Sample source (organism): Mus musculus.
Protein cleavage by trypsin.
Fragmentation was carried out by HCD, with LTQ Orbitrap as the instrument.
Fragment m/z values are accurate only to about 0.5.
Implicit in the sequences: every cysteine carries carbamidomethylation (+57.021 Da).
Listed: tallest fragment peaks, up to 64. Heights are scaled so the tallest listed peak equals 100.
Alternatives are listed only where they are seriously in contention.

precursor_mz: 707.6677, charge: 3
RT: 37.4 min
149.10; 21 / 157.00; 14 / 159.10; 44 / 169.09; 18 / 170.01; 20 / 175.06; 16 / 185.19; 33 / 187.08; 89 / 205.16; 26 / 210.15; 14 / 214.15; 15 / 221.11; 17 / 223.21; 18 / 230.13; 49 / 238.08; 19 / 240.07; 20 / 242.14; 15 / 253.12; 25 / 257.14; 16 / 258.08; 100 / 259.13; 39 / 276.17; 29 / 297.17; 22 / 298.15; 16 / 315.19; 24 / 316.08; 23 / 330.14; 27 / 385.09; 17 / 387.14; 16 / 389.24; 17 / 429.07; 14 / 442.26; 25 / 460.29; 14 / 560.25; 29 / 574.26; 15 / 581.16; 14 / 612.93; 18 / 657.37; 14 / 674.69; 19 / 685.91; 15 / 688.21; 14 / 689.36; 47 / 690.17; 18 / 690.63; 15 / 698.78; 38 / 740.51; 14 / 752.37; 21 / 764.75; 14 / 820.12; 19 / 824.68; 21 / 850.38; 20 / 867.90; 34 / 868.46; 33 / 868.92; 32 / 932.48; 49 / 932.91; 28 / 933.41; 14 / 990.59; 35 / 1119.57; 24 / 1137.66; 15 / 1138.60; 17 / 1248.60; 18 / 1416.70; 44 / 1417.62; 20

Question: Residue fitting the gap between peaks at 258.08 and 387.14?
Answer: A difference of 129.06 is observed; it matches glutamate (E), residue mass 129.04.

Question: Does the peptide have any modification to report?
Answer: No, nothing to report.

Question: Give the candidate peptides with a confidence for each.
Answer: AWESGSSPAEEGEFSKGPIR 99%

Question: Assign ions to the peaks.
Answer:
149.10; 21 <none> / 157.00; 14 <y1-H2O> / 159.10; 44 <imm(W)> / 169.09; 18 <none> / 170.01; 20 <none> / 175.06; 16 <y1> / 185.19; 33 <none> / 187.08; 89 <none> / 205.16; 26 <none> / 210.15; 14 <none> / 214.15; 15 <none> / 221.11; 17 <none> / 223.21; 18 <none> / 230.13; 49 <a2> / 238.08; 19 <none> / 240.07; 20 <b2-H2O> / 242.14; 15 <none> / 253.12; 25 <none> / 257.14; 16 <none> / 258.08; 100 <b2> / 259.13; 39 <none> / 276.17; 29 <none> / 297.17; 22 <none> / 298.15; 16 <none> / 315.19; 24 <none> / 316.08; 23 <none> / 330.14; 27 <none> / 385.09; 17 <none> / 387.14; 16 <b3> / 389.24; 17 <none> / 429.07; 14 <none> / 442.26; 25 <y4> / 460.29; 14 <none> / 560.25; 29 <y10++> / 574.26; 15 <none> / 581.16; 14 <none> / 612.93; 18 <none> / 657.37; 14 <y6> / 674.69; 19 <none> / 685.91; 15 <none> / 688.21; 14 <none> / 689.36; 47 <none> / 690.17; 18 <none> / 690.63; 15 <none> / 698.78; 38 <none> / 740.51; 14 <none> / 752.37; 21 <y14++> / 764.75; 14 <none> / 820.12; 19 <none> / 824.68; 21 <y16++> / 850.38; 20 <none> / 867.90; 34 <y17++> / 868.46; 33 <none> / 868.92; 32 <none> / 932.48; 49 <y18++> / 932.91; 28 <none> / 933.41; 14 <none> / 990.59; 35 <y9> / 1119.57; 24 <y10> / 1137.66; 15 <none> / 1138.60; 17 <none> / 1248.60; 18 <y11> / 1416.70; 44 <y13> / 1417.62; 20 <y13 isotope>

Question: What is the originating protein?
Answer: RE1-silencing transcription factor (Rest, Q8VIG1), residues 193 to 212.

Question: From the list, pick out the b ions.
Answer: b2 and b3.

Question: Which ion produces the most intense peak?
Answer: m/z 258.08, ion b2, the first 2 residues (AW), charge 1+.